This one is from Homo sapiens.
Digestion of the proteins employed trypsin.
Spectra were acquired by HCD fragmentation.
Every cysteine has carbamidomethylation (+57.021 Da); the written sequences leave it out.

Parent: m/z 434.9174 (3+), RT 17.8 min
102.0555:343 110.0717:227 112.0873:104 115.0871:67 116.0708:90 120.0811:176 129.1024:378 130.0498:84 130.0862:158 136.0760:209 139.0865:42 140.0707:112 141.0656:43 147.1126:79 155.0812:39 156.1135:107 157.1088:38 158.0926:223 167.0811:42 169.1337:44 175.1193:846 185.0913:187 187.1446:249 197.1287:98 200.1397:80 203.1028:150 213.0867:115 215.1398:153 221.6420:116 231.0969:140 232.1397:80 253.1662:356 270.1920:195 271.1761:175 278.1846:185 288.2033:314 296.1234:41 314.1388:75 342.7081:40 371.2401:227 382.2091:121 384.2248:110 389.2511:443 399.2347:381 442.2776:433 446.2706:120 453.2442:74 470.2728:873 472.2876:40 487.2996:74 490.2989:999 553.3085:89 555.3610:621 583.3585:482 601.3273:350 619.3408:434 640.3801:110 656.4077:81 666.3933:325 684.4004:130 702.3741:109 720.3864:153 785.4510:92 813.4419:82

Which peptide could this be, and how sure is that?
1. LREALTETTLR (prob. 99%)

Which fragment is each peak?
102.0555  Imm-E
112.0873  Imm-R-NH3
157.1088  y(1)-H2O
158.0926  y(1)-NH3
175.1193  y(1)
185.0913  int. TT-H2O
187.1446  int. LT-CO
197.1287  int. LT-H2O
203.1028  int. TT
213.0867  int. TE-H2O
215.1398  int. LT
231.0969  int. TE
253.1662  b(2)-NH3
270.1920  b(2)
271.1761  y(2)-NH3
288.2033  y(2)
342.7081  b(6)++
371.2401  a(3)
382.2091  b(3)-NH3
389.2511  y(3)
399.2347  b(3)
442.2776  a(4)
453.2442  b(4)-NH3
470.2728  b(4)
472.2876  y(4)-H2O
490.2989  y(4)
555.3610  a(5)
583.3585  b(5)
601.3273  y(5)-H2O
619.3408  y(5)
656.4077  a(6)
666.3933  b(6)-H2O
684.4004  b(6)
702.3741  y(6)-H2O
720.3864  y(6)
785.4510  a(7)
813.4419  b(7)